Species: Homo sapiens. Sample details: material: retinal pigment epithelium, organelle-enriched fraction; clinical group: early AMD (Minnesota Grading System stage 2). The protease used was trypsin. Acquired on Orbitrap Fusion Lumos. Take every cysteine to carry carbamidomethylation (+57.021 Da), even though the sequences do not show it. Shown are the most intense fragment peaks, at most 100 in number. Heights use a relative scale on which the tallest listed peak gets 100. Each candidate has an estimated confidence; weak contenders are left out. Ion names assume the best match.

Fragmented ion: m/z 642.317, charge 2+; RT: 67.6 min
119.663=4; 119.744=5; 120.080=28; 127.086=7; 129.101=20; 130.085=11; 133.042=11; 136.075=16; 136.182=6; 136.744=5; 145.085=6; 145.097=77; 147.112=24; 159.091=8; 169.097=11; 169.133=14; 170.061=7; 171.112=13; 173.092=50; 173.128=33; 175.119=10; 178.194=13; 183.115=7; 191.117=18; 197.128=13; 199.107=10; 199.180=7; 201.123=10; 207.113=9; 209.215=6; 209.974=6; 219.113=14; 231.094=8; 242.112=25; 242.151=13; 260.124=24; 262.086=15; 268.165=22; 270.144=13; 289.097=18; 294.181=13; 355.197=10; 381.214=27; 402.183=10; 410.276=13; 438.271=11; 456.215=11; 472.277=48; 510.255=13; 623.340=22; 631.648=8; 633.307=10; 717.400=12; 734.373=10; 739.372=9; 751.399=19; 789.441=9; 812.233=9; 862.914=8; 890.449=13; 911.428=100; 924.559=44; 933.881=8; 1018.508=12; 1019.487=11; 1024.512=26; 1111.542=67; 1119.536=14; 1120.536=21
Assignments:
| m/z | ion |
|---|---|
| 147.112 | y1 |
| 294.181 | y2 |
| 381.214 | y3 |
| 510.255 | y4 |
| 623.340 | y5 |
| 751.399 | y6 |
| 911.428 | y7 |
| 456.215 | y7++ |
| 1024.512 | y8 |
| 1111.542 | y9 |
| 173.092 | b2 |
| 260.124 | b3 |
| 129.101 | y1-H2O |
| 130.085 | y1-NH3 |
| 734.373 | y6-NH3 |
| 242.112 | b3-H2O |
| 355.197 | b4-H2O |
| 145.097 | a2 |
| 633.307 | precursor-H2O++ |
| 173.128 | int SL-CO |
| 201.123 | int SL |
| 242.151 | int QL |
| 289.097 | int CQ |
| 402.183 | int LCQ |
| 120.080 | imm. F |
| 133.042 | imm. C(cam) |
Putative peptide: TASLCQLESFK
Certainty: high
Modified residues: only the fixed ones
Formula: C55H90N14O19S
Calculated mass: 1282.6227 Da
Matched intensity: 57%
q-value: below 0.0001
Precursor neutral mass: 1282.619 Da
Residues whose order the peaks leave open: T1-A2